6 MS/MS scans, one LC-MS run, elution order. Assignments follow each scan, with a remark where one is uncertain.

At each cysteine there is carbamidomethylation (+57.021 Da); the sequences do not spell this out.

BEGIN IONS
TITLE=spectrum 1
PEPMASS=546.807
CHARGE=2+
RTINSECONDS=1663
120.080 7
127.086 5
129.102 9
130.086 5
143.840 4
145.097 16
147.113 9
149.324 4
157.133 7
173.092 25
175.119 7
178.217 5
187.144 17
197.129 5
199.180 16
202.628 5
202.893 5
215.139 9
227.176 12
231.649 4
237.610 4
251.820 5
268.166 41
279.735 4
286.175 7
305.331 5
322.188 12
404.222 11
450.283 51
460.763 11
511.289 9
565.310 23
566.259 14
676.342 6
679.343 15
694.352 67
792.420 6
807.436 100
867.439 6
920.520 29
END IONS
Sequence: ATILEDFRK
Posterior probability: 0.99
Could also be: -
Modified residues: none | Calculated mass: 1091.5975 Da | Organism: Flavobacterium johnsoniae
Marked peaks:
147.113 → y1
450.283 → y3
565.310 → y4
694.352 → y5
807.436 → y6
404.222 → y6²⁺
920.520 → y7
460.763 → y7²⁺
511.289 → y8²⁺
173.092 → b2
286.175 → b3
129.102 → y1-H2O
130.086 → y1-NH3
676.342 → y5-H2O
268.166 → b3-H2O
145.097 → a2
187.144 → TI-CO internal
197.129 → TI-H2O internal
199.180 → IL-CO internal
215.139 → TI internal
227.176 → IL internal
120.080 → imm(F)

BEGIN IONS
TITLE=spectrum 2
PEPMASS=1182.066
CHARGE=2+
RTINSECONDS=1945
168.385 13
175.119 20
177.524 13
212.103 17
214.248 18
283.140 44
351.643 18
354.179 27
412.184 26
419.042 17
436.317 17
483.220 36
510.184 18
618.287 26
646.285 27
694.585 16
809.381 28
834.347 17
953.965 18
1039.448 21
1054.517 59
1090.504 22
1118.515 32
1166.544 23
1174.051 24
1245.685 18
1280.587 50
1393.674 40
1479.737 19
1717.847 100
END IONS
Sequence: APNAEYPNIINKNDIENYDR
Posterior probability: 0.90
Could also be: -
Modified residues: none | Calculated mass: 2362.1190 Da | Organism: Flavobacterium johnsoniae
Marked peaks:
175.119 → y1
809.381 → y6
1166.544 → y9
1280.587 → y10
1393.674 → y11
1717.847 → y14
283.140 → b3
354.179 → b4
483.220 → b5
646.285 → b6
618.287 → a6
212.103 → PN internal
412.184 → PNAE internal

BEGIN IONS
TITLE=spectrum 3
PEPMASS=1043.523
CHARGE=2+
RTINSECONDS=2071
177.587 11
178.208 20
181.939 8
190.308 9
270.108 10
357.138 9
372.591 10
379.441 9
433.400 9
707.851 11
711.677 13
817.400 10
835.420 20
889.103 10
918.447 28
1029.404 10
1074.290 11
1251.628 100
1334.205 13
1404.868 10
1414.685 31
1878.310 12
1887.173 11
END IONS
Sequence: IAETEKYPHVTFFFSGGR
Posterior probability: 0.60
Could also be: -
Marked peaks:
817.400 → y7
918.447 → y8
1251.628 → y11
1414.685 → y12
707.851 → y12²⁺
835.420 → b7

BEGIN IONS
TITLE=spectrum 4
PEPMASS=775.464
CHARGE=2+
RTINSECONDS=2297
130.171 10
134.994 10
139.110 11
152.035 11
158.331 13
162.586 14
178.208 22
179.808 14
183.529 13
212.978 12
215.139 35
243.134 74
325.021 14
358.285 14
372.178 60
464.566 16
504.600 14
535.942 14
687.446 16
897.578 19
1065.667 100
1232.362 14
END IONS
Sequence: LEELPAPIVEALKK
Posterior probability: 0.90
Could also be: -
Modified residues: none | Calculated mass: 1548.9127 Da | Organism: Flavobacterium johnsoniae
Marked peaks:
687.446 → y6
897.578 → y8
1065.667 → y10
243.134 → b2
372.178 → b3
215.139 → a2

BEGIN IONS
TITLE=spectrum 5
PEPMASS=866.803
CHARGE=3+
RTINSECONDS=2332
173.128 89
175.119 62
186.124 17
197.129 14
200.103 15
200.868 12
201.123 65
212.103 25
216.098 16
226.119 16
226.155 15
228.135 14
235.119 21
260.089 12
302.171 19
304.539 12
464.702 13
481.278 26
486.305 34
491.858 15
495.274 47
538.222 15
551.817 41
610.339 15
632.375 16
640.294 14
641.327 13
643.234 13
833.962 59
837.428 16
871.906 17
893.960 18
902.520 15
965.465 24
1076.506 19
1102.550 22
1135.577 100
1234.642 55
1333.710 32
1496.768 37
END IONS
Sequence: TVTDPKLPHLYVVGIENGVYIDR
Posterior probability: 0.90
Could also be: -
Modified residues: none | Calculated mass: 2597.3853 Da | Organism: Flavobacterium johnsoniae
Marked peaks:
175.119 → y1
965.465 → y8
1135.577 → y10
1234.642 → y11
1333.710 → y12
1496.768 → y13
201.123 → b2
302.171 → b3
495.274 → b9²⁺
551.817 → b10²⁺
173.128 → a2
226.155 → PK internal
235.119 → PH internal

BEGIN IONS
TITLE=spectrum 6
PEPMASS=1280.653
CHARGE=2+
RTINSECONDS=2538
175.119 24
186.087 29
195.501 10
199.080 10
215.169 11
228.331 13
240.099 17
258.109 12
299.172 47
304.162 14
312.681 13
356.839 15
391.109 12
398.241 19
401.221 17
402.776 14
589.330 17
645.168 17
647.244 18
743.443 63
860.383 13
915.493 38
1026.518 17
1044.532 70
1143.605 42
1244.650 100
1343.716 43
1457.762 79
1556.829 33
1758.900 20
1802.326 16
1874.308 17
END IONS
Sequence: GQLVQEFSDVNVTVEGDQVLVER
Posterior probability: 0.99
Could also be: -
Modified residues: none | Calculated mass: 2559.2817 Da | Organism: Flavobacterium johnsoniae
Marked peaks:
175.119 → y1
304.162 → y2
743.443 → y6
915.493 → y8
1044.532 → y9
1143.605 → y10
1244.650 → y11
1343.716 → y12
1457.762 → y13
1556.829 → y14
1758.900 → y16
186.087 → b2
299.172 → b3
398.241 → b4
1026.518 → y9-H2O
240.099 → QE-H2O internal
258.109 → QE internal

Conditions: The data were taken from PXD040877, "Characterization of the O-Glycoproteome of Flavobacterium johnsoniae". This sample is of Flavobacterium johnsoniae UW101 origin. Experimental condition: strain: UW101; extract: SDS-PAGE gel bands, trypsin digest. Protease used: trypsin. MS used: Orbitrap Fusion Lumos.